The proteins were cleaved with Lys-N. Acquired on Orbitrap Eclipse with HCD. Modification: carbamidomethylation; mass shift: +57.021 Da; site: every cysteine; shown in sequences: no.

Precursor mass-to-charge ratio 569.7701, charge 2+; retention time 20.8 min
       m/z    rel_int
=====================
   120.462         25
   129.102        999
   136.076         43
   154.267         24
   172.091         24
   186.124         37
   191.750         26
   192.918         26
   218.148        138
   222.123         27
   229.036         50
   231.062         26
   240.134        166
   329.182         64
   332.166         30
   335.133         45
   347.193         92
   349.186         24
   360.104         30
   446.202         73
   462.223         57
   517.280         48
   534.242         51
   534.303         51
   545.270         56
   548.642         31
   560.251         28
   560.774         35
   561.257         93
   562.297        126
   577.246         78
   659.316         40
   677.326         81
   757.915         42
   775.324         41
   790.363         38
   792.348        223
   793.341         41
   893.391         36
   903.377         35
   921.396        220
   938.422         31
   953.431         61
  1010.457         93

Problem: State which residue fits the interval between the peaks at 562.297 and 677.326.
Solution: Gap: 115.029 | Match: asparagine (N) with deamidation | Residue mass: 115.027

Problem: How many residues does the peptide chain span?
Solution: Its length is 10 residues.

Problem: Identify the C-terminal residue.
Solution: Alanine, i.e. A.

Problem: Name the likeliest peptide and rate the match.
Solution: KGYNVN(+0.98)DEKA (firm)

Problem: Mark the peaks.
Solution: 136.076 immonium Y, 186.124 b2, 218.148 y2, 231.062 internal-N(+0.98)D, 329.182 y3-H2O, 332.166 b3-NH3, 335.133 internal-GYN, 347.193 y3, 349.186 b3, 360.104 internal-N(+0.98)DE, 446.202 b4-NH3, 462.223 y4, 534.303 a5, 545.270 b5-NH3, 560.774 p-H2O(2+), 561.257 p-NH3(2+), 562.297 b5, 577.246 y5, 659.316 b6-H2O, 677.326 b6, 775.324 b7-NH3, 790.363 y7, 792.348 b7, 903.377 b8-H2O, 921.396 b8, 953.431 y8, 1010.457 y9

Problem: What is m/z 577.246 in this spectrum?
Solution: At m/z 577.246: y5, corresponding to the last 5 residues (NDEKA), charge 1+.

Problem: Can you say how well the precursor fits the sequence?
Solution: Expected m/z 569.7724; deviation -4.0 ppm.

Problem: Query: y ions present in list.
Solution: y2, y3, y4, y5, y7, y8 and y9.